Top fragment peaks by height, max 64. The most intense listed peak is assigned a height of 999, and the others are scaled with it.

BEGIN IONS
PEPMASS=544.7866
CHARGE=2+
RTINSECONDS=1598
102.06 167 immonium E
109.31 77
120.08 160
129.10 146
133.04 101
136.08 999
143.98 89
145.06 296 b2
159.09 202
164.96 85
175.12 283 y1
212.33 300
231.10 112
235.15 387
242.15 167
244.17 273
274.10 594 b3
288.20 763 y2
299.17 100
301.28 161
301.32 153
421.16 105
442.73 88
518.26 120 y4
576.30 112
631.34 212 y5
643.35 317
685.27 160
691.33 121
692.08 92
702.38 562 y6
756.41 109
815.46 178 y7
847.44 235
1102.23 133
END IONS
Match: SGEIAIDDIR (confidence 99%)
Molecular formula: C45H77N13O18
Precursor error: +7.1 ppm
Cleavages seen: 7 of 9
Source protein: Neuropilin-2 (NRP2, O60462)
Observed mass: 1087.559 Da
Order taken from the database: S1-G2

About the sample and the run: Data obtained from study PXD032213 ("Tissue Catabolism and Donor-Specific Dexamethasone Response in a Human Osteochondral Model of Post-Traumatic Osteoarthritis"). The sample was taken from Homo sapiens. Conditions of this sample: material: explant culture medium; clinical group: normal (Collins grade 0-1); treatment: no treatment; time: pooled medium days 3-21; medium: low-glucose phenol red-free DMEM. The proteins had been digested by trypsin. MS2 spectra: HCD, acquired on Q Exactive HF-X.